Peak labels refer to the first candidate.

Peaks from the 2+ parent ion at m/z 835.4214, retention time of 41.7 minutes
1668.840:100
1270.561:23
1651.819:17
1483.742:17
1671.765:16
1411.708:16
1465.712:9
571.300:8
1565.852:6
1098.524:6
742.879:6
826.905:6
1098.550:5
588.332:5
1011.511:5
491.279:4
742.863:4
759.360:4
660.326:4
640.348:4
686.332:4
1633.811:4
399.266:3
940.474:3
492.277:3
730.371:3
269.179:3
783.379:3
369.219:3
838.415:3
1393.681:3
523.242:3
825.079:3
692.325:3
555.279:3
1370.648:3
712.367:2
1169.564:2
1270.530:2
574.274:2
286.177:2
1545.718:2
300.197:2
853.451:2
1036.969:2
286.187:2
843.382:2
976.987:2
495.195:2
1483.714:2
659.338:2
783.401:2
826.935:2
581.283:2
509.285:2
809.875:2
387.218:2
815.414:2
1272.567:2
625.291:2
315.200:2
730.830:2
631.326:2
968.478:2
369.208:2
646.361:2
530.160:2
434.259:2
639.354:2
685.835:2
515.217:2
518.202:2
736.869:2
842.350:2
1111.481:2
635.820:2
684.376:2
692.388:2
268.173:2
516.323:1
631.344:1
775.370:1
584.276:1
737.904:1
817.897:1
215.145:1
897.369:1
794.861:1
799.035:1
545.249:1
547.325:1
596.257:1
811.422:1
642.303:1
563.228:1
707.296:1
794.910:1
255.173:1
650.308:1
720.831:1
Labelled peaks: [(434.259, "y(4)"), (491.279, "y(5)"), (853.451, "y(8)"), (940.474, "y(9)"), (1011.511, "y(10)"), (1098.550, "y(11)"), (1169.564, "y(12)"), (642.303, "y(13)^2"), (1370.648, "y(14)"), (685.835, "y(14)^2"), (1483.742, "y(15)"), (300.197, "b(3)"), (387.218, "b(4)"), (659.338, "b(7)"), (730.371, "b(8)"), (1465.712, "y(15)-H2O"), (783.401, "y(16)-NH3^2"), (369.208, "b(4)-H2O"), (555.279, "b(6)-NH3"), (712.367, "b(8)-H2O"), (631.344, "a(7)"), (826.905, "precursor-NH3^2")]
Best match: SVLSNASASNTFGSLSK (prob. 0.99)
Formula: C70H116N20O27 | Calculated monoisotopic mass: 1668.8319 Da | Share of listed intensity explained: 19% | Bonds covered: 10 of 16 | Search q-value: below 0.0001 | Precursor neutral mass: 1668.828 Da | Order not shown by the fragments: S1-V2, N10-F12, S14-K17

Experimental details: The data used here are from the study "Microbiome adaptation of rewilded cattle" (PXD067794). The biological source of the sample is Bos taurus. Conditions of this sample: material: feces; setting: rewilded free-ranging herd, forest and coastal foraging; extract: microbial cell protein, in-gel tryptic digest. Enzyme: trypsin. The mass spectrometer was timsTOF Pro.